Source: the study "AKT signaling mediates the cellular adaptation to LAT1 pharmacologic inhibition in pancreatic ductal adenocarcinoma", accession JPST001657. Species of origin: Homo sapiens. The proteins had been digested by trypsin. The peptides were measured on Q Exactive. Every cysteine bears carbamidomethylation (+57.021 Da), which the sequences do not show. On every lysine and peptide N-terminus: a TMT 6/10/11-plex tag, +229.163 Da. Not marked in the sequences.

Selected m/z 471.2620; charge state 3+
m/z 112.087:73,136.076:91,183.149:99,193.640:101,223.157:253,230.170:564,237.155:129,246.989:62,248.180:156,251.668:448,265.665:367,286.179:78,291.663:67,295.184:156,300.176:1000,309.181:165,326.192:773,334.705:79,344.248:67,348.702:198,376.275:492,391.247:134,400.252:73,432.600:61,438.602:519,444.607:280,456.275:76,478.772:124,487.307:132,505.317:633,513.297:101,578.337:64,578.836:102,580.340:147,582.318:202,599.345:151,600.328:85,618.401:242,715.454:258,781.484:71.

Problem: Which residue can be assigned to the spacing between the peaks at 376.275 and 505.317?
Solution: A difference of 129.042 is observed; it matches glutamate (E), residue mass 129.043.

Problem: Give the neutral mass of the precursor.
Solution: In daltons, 1410.764, from (m/z − 1.00728) × 3.

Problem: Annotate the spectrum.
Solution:
| m/z | ion |
|---|---|
| 112.087 | R-17 immonium |
| 193.640 | b1^2 |
| 230.170 | intact tag |
| 237.155 | b2^2 |
| 265.665 | b3^2 |
| 300.176 | b4-98^2 |
| 348.702 | b5-98^2 |
| 376.275 | y1 |
| 438.602 | precursor-98^3 |
| 456.275 | b2-17 |
| 487.307 | y2-18 |
| 505.317 | y2 |
| 513.297 | b3-17 |
| 599.345 | b4-98 |
| 618.401 | y3 |
| 715.454 | y4 |

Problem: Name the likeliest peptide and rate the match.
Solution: RSGS[+79.9663]PLEK - almost certain

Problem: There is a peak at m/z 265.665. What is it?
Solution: It is b3^2 at m/z 265.665: the first 3 residues (RSG), charge 2+.

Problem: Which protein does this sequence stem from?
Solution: Eukaryotic translation initiation factor 4E transporter (EIF4ENIF1, Q9NRA8), residues 135 to 142.

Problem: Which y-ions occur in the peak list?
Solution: y1, y2, y3 and y4.

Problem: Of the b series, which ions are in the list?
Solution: b1, b2 and b3.